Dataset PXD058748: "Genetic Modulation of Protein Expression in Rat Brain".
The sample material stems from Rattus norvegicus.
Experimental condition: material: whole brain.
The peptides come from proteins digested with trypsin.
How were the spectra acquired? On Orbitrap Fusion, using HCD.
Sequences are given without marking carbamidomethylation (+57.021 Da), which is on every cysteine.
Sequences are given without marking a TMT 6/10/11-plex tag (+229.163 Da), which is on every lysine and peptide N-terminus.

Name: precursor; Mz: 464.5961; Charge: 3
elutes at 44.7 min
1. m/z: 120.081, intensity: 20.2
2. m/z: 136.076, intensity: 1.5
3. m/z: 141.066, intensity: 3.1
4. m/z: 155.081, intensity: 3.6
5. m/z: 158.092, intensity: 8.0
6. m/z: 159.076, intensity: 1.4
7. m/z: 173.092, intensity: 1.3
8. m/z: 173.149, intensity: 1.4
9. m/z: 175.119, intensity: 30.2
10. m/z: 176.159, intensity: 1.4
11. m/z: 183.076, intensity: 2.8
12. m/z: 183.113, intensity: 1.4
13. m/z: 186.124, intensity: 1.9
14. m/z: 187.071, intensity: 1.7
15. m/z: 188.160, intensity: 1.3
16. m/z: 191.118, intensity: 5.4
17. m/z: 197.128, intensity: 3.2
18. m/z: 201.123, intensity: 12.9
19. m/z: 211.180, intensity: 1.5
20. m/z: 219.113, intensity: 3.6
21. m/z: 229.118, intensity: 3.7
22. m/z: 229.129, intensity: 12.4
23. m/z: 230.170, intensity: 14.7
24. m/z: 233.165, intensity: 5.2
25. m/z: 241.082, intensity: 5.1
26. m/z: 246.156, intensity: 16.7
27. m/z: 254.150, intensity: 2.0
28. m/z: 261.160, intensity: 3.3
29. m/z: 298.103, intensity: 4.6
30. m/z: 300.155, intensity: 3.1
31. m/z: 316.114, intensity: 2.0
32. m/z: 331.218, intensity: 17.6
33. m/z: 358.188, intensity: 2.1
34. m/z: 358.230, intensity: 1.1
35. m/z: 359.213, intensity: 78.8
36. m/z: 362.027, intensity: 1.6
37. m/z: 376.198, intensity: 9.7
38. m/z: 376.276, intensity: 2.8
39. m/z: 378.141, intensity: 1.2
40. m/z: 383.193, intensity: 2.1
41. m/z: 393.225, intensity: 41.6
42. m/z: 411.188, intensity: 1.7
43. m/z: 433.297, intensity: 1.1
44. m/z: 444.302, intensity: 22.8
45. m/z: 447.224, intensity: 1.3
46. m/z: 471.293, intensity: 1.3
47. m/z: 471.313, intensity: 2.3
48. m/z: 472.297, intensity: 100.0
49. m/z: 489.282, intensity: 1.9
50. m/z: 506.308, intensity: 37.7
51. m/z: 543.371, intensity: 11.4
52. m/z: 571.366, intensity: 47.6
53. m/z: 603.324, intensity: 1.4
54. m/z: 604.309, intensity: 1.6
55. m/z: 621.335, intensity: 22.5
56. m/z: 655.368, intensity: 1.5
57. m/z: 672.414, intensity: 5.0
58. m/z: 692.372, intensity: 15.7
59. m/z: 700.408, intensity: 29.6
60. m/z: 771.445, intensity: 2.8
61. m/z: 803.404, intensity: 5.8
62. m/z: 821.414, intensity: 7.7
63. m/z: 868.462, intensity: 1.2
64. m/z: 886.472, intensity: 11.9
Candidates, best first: {"ELVEADLFAR": "confident"}
Mods: only the fixed ones; Chemical formula: C60[13C]4H103N14[15N]O19; Calculated monoisotopic mass: 1390.7659 Da; Precursor mass error: +0.4 ppm; Stretches of unproven order: none
Peaks accounted for:
- 120.081: Imm-F
- 158.092: y1-NH3+
- 159.076: internal AD-CO
- 175.119: y1+
- 187.071: internal AD
- 191.118: internal FA-CO
- 201.123: internal VE-CO
- 219.113: internal FA
- 229.118: internal VE
- 229.129: y2-NH3+
- 230.170: cleaved tag
- 233.165: internal LF-CO
- 246.156: y2+
- 261.160: internal LF
- 298.103: internal EAD-H2O
- 300.155: internal VEA
- 316.114: internal EAD
- 331.218: a1+
- 359.213: b1+
- 376.198: y3-NH3+
- 393.225: y3+
- 444.302: a2+
- 447.224: internal ADLF
- 472.297: b2+
- 489.282: y4-NH3+
- 506.308: y4+
- 543.371: a3+
- 571.366: b3+
- 603.324: y5-H2O+
- 604.309: y5-NH3+
- 621.335: y5+
- 672.414: a4+
- 692.372: y6+
- 700.408: b4+
- 771.445: b5+
- 803.404: y7-H2O+
- 821.414: y7+
- 868.462: b6-H2O+
- 886.472: b6+